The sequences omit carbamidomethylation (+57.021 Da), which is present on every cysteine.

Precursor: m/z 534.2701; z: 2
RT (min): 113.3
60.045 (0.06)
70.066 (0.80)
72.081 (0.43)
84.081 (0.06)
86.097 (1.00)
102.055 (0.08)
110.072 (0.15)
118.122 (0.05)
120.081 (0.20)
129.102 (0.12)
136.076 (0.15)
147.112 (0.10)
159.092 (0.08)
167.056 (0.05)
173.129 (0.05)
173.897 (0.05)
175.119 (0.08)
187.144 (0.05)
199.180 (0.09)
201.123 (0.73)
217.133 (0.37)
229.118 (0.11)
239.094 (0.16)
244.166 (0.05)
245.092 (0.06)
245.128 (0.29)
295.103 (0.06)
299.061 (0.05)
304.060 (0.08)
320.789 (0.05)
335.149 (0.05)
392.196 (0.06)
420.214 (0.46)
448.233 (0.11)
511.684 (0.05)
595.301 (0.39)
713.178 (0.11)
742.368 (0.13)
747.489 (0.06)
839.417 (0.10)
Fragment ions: 175.119 is y_1, 335.149 is y_2, 448.233 is y_3, 595.301 is y_4, 742.368 is y_5, 839.417 is y_6, 420.214 is y_6^2+, 229.118 is b_2, 201.123 is a_2, 217.133 is PF-CO internal, 245.128 is PF internal, 392.196 is PFF internal, 70.066 is Imm-P, 86.097 is Imm-L/I, 120.081 is Imm-F
Shortlist: {"DIPFFLCR": "99%"}
PTMs: only the fixed ones | Chemical formula: C50H74N12O12S | Matched intensity: 68% | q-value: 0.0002 | From protein: Glutamine synthetase (CNAG_00710, J9VMC2) | Observed mass: 1066.526 Da | Order not fixed by the main ion series: D1-I2

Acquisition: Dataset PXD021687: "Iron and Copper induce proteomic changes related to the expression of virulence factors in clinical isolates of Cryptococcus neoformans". The sample was sourced from Cryptococcus neoformans VNI. The sample: strain: clinical isolate 2807 (VNI); material: cytoplasmic protein extract of yeast cells; medium: minimal medium. The protein sample was treated with trypsin for digestion. Source instrument: Q Exactive HF.